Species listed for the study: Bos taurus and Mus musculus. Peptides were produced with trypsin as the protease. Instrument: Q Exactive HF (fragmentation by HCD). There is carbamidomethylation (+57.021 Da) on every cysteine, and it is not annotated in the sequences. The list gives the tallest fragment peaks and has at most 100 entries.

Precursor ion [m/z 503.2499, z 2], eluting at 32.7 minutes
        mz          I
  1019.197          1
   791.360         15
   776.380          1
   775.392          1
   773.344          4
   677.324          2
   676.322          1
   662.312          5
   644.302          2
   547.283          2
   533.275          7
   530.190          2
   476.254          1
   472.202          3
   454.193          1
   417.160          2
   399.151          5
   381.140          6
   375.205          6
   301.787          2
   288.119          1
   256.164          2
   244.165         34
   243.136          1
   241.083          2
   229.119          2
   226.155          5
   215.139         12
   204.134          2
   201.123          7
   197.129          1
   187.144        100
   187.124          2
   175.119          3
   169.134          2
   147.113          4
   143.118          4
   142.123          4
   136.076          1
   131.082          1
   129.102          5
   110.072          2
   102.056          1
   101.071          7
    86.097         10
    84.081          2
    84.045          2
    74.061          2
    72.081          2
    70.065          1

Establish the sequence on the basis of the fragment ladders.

The precursor at m/z 503.2499 with charge 2+ has a neutral mass of 1004.485 Da.

Reading the y ions from the C-terminus, with water plus a proton (19.018) as the start:
y1 147.113: +128.095 = K
y2 244.165: +97.052 = P
y3 375.205: +131.040 = M
y4 476.254: +101.049 = T
y5 533.275: +57.021 = G
y6 662.312: +129.037 = E
y7 791.360: +129.048 = E
What is left from the last y ion to MH+: 214.13 = a gap that may be L/I + T (this step gives no order)

The steps fix <gap 214.13>EEGTMPK, where a mass stands for residues that they leave open.

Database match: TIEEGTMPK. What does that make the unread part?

The gap of 214.13 is TI, calculated 214.132.
Whole peptide: calculated 1004.485 Da, measured 1004.485.

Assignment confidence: 99%
Explained peaks: 187.144 -> a2, 244.165 -> y2, 791.360 -> y7, 215.139 -> b2, 86.097 -> imm L/I, 533.275 -> y5, 375.205 -> y3, 226.155 -> y2-H2O, 129.102 -> y1-H2O, 662.312 -> y6, 147.113 -> y1, 773.344 -> y7-H2O, 417.160 -> int. EEGT, 74.061 -> a1, 84.045 -> imm E-H2O, 644.302 -> y6-H2O, 84.081 -> imm K-NH3, 243.136 -> int. IE, 476.254 -> y4, 70.065 -> imm P, 288.119 -> int. EGT, 197.129 -> b2-H2O, 102.056 -> imm E